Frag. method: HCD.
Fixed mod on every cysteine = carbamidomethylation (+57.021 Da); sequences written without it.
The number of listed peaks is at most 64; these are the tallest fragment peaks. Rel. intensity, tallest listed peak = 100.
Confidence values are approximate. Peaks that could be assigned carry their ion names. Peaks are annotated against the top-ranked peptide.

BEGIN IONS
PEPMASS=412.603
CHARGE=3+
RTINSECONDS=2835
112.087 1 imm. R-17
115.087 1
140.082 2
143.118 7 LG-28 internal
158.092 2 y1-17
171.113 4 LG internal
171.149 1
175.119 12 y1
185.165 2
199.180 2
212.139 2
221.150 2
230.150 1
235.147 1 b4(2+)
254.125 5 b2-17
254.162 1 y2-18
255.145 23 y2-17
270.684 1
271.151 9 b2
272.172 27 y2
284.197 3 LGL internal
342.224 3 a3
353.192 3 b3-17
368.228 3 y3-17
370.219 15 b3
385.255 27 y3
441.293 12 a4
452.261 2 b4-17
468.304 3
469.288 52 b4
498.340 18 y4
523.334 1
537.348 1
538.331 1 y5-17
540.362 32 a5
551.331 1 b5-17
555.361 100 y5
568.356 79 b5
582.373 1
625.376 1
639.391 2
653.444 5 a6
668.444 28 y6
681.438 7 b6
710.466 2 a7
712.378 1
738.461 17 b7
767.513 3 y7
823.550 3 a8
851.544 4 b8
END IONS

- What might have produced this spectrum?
  1. [Carbamyl]-ARVVVLGLLPR, probability 99%

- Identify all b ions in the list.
  b2, b3, b4, b5, b6, b7 and b8.

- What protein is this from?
  Platelet-activating factor acetylhydrolase IB subunit alpha1 (PAFAH1B3, Q15102), residues 131 to 141.

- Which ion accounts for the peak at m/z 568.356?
  m/z 568.356 is assigned as b5, that is, the first 5 residues (ARVVV), charge 1+.